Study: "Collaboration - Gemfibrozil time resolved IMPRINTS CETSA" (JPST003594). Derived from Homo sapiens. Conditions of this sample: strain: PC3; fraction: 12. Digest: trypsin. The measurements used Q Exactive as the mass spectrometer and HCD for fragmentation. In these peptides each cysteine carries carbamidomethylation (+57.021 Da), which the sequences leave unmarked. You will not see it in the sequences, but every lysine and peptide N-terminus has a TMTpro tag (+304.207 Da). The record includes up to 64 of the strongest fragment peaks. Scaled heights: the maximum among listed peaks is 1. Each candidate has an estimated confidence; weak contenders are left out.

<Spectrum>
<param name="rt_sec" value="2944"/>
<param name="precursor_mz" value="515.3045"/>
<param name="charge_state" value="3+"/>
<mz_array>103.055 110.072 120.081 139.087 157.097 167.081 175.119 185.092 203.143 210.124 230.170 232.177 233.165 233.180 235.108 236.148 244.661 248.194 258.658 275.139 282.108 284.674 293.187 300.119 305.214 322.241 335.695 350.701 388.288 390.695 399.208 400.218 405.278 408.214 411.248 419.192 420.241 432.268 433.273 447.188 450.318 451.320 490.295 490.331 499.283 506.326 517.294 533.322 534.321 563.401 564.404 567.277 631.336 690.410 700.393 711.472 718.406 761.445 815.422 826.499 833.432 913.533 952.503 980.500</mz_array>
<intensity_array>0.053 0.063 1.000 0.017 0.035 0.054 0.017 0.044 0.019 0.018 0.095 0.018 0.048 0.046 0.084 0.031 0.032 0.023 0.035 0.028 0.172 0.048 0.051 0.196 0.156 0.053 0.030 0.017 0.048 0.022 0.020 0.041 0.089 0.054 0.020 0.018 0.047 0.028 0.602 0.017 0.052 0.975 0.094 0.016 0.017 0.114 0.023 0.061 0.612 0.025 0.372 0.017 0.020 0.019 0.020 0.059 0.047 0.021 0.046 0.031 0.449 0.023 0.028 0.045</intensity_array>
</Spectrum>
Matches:
* QTPSDFLK: high, 99%
Explained intensity: 78%
Backbone bonds with an ion: 7 of 7
Taxon: Homo sapiens
Neutral mass: 1542.892 Da
Order not shown by the fragments: none
Peaks accounted for: 120.081 (imm(F)); 157.097 (internal-PS-CO); 167.081 (internal-PS-H2O); 185.092 (internal-PS); 282.108 (internal-PSD-H2O); 300.119 (internal-PSD); 305.214 (cleaved tag); 405.278 (a(1)); 433.273 (b(1)); 447.188 (internal-PSDF); 451.320 (y(1)); 506.326 (a(2)); 517.294 (b(2)-NH3); 534.321 (b(2)); 564.404 (y(2)); 690.410 (a(4)); 700.393 (b(4)-H2O); 711.472 (y(3)); 718.406 (b(4)); 815.422 (b(5)-H2O); 826.499 (y(4)); 833.432 (b(5)); 913.533 (y(5)); 952.503 (a(6)); 980.500 (b(6))